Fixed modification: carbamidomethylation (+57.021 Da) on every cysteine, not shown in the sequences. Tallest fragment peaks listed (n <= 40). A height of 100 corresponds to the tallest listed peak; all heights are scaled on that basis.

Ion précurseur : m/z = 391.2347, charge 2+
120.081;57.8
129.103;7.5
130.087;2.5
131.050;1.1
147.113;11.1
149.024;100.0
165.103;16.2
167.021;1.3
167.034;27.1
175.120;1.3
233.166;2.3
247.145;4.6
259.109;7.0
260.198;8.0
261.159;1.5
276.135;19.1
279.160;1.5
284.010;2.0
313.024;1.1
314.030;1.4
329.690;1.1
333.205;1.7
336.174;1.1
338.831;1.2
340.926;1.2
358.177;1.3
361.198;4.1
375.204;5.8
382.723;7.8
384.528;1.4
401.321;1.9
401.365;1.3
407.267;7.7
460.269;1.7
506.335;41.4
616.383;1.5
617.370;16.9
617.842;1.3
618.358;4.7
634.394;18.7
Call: FQVFLK [near certain]
Formula: C40H60N8O8
Calculated mass: 780.4534 Da
Precursor mass error: +1.8 ppm
Matched intensity: 55%
Backbone bonds with an ion: 5 of 5
Protein: Short transient receptor potential channel 4-associated protein (TRPC4AP, Q8TEL6)
Residues: 610-615
Protein's organism: Homo sapiens
Measured neutral mass: 780.455 Da
Order not fixed by the main ion series: none
Peak annotations:
120.081;57.8 <imm. F>
129.103;7.5 <y1-H2O>
130.087;2.5 <y1-NH3>
131.050;1.1 <?>
147.113;11.1 <y1>
149.024;100.0 <?>
165.103;16.2 <?>
167.021;1.3 <?>
167.034;27.1 <?>
175.120;1.3 <?>
233.166;2.3 <FL-CO internal>
247.145;4.6 <VF internal>
259.109;7.0 <b2-NH3>
260.198;8.0 <y2>
261.159;1.5 <FL internal>
276.135;19.1 <b2>
279.160;1.5 <?>
284.010;2.0 <?>
313.024;1.1 <?>
314.030;1.4 <?>
329.690;1.1 <?>
333.205;1.7 <?>
336.174;1.1 <?>
338.831;1.2 <?>
340.926;1.2 <?>
358.177;1.3 <b3-NH3>
361.198;4.1 <?>
375.204;5.8 <b3>
382.723;7.8 <precursor-NH3^2>
384.528;1.4 <?>
401.321;1.9 <?>
401.365;1.3 <?>
407.267;7.7 <y3>
460.269;1.7 <?>
506.335;41.4 <y4>
616.383;1.5 <?>
617.370;16.9 <y5-NH3>
617.842;1.3 <?>
618.358;4.7 <?>
634.394;18.7 <y5>

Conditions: Sample origin: Homo sapiens. Proteolysis: trypsin. These are HCD spectra.